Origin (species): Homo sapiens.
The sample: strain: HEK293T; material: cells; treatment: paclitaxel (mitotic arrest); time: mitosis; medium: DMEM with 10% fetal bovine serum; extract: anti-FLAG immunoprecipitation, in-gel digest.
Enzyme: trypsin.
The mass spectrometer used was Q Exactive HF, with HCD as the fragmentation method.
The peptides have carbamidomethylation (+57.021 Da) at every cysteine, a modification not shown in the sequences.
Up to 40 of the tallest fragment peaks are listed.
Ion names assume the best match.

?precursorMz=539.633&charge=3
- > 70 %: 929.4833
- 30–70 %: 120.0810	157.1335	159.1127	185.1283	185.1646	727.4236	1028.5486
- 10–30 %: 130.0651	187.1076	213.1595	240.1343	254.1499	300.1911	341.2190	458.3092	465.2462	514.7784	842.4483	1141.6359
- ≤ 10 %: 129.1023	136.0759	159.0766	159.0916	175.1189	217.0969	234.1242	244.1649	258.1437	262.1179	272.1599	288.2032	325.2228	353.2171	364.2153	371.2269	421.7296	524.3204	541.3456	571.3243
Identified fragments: none made
Best match: no confident match
Neutral mass: 1615.877 Da